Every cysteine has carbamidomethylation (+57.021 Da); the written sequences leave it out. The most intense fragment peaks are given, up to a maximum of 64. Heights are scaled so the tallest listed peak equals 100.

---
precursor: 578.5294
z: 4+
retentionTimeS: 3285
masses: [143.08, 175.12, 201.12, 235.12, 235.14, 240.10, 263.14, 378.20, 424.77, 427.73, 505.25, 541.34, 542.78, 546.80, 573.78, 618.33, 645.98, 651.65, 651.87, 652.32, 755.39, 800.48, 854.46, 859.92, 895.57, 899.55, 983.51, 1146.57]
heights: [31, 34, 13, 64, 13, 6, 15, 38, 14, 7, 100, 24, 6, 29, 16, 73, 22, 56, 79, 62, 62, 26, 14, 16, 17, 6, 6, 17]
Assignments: 175.12 y1 +R, 505.25 y4 +GSW, 618.33 y5 +I, 755.39 y6 +H, 378.20 y6^2+, 854.46 y7 +V, 427.73 y7^2+, 983.51 y8 +E, 1146.57 y9 +Y, 573.78 y9^2+, 859.92 y15^2+, 651.65 y17^3+ +PH, 143.08 b2 +AA, 201.12 int. SI, 235.12 int. PH
Match: AATDPHSGPMSIYEVHIGSWR
Reliability: very high, 99%
Error: +1.4 ppm; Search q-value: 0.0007; Order taken from the database: T3-D4, P5-H6, S7-I12, G18-W20

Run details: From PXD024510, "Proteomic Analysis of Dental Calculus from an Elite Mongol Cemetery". Experimental condition: organism: Homo sapiens; material: dental calculus (archaeological); extract: SP3 protein extraction, trypsin digest. Protease used: trypsin. Acquired on Q Exactive.